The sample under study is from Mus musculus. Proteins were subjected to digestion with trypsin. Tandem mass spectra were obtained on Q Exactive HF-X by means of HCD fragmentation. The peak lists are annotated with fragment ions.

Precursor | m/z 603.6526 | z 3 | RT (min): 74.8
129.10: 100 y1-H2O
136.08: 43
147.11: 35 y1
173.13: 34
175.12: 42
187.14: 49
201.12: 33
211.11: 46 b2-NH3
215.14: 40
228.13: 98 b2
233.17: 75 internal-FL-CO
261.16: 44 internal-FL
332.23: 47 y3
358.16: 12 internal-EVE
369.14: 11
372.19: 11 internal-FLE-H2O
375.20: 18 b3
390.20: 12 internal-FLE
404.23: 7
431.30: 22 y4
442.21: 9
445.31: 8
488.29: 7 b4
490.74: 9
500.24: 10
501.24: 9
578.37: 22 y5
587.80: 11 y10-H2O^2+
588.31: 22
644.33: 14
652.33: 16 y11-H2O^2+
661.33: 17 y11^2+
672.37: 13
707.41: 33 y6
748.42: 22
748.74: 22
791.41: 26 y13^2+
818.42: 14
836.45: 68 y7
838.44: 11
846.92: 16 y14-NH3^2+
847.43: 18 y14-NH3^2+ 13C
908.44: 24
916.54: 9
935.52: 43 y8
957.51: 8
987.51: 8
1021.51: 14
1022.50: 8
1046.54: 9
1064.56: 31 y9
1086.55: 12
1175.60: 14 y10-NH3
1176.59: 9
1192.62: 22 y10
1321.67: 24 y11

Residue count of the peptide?
A total of 15 residues.

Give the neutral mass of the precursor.
Neutral mass: 1807.936 Da; formula: (m/z − 1.00728) × 3.

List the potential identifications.
VQFLEQEVEEFVGKK
Confidence in the match: 99%
Other contenders: none found

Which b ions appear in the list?
b2, b3 and b4.